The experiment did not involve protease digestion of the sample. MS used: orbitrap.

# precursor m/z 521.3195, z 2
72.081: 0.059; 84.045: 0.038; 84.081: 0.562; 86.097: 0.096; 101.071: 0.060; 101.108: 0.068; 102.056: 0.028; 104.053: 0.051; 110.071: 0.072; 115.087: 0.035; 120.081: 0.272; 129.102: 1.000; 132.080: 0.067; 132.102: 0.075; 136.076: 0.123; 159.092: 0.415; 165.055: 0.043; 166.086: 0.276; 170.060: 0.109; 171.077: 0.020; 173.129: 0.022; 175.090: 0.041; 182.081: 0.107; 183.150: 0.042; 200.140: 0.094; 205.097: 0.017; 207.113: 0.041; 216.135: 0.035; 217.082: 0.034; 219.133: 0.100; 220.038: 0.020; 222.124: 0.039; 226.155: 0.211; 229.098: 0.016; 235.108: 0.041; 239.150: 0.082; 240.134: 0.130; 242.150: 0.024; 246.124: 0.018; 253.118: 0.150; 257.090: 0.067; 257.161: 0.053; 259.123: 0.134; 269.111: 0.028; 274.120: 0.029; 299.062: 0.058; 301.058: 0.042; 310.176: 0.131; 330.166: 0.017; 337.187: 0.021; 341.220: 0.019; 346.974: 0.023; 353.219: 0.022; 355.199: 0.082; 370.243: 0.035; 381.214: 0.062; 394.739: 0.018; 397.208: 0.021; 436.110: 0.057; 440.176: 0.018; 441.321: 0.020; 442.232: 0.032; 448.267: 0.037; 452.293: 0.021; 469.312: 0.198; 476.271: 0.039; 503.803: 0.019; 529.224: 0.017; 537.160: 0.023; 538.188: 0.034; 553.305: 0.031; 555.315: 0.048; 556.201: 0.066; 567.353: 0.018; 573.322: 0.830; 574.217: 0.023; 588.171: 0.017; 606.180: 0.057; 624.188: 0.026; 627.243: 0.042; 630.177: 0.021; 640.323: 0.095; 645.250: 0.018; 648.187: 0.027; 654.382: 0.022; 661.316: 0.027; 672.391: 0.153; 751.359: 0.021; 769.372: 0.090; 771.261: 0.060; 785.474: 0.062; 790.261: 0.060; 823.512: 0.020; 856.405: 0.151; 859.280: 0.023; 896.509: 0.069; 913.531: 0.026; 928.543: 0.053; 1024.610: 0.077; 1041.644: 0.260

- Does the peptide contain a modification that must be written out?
  Nope.

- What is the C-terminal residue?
  L/I, that is, leucine or isoleucine.

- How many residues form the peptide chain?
  9 residues in total.

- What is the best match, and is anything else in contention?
  #1 KQIVPKESL [0.99]

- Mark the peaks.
  72.081 imm. V, 84.045 imm. E-18, 84.081 imm. K-17, 86.097 imm. L/I, 101.071 imm. Q, 101.108 a1, 102.056 imm. E, 132.102 y1, 219.133 y2, 226.155 b4-18^2+, 239.150 b2-18, 240.134 b2-17, 257.161 b2, 330.166 y3-18, 337.187 int PKE-18, 341.220 int QIV, 353.219 b3-17, 355.199 int PKE, 370.243 b3, 448.267 y8-18^2+, 469.312 b4, 476.271 y4, 555.315 y5-18, 573.322 y5, 654.382 y6-18, 672.391 y6, 785.474 y7, 896.509 y8-17, 913.531 y8

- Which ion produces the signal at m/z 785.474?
  At m/z 785.474: y7, corresponding to the last 7 residues (IVPKESL), charge 1+.

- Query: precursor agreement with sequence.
  The calculated m/z equals 521.3188; accordingly, the error equals +1.4 ppm.

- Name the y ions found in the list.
  y1, y2, y4, y5, y6, y7 and y8.